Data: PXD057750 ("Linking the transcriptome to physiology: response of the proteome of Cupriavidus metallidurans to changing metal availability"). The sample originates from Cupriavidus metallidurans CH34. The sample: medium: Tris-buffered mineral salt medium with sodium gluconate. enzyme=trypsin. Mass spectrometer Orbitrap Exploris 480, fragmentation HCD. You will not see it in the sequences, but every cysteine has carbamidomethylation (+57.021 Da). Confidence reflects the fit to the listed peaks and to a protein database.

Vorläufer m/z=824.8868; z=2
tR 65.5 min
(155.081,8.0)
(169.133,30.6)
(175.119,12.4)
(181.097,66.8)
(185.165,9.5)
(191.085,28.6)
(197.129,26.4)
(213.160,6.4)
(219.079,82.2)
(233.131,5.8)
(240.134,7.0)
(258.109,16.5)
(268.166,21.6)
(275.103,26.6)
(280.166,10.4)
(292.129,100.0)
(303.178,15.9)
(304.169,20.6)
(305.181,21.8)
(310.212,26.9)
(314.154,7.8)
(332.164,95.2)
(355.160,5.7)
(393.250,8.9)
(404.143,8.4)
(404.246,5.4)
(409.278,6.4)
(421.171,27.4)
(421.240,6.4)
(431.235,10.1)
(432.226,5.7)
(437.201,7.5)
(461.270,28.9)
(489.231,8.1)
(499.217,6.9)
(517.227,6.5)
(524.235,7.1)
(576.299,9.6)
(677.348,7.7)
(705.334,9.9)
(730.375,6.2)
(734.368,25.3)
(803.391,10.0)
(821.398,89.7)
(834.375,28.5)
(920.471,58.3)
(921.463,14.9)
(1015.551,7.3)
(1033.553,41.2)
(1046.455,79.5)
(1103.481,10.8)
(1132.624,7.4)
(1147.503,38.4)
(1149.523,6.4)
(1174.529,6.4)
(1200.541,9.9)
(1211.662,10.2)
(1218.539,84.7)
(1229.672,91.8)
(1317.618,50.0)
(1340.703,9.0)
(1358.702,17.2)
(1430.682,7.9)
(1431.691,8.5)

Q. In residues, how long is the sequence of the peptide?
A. Length: 15 residues.

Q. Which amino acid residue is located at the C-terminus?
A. Arginine (R)

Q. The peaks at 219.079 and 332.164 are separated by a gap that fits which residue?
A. The observed gap, 113.085, agrees with the residue mass of leucine or isoleucine (L/I), 113.084.

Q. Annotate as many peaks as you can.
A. 175.119: y1 | 303.178: y3 | 705.334: y6 | 834.375: y7 | 1046.455: y9 | 1147.503: y10 | 1218.539: y11 | 1317.618: y12 | 1430.682: y13 | 219.079: b2 | 332.164: b3 | 431.235: b4 | 155.081: b2-CH4SO | 268.166: b3-CH4SO | 314.154: b3-H2O | 191.085: a2 | 304.169: a3 | 258.109: int EGA | 1431.691: y13 13C

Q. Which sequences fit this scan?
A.
#1 M(ox)ALVATPDECLEGAR [99%]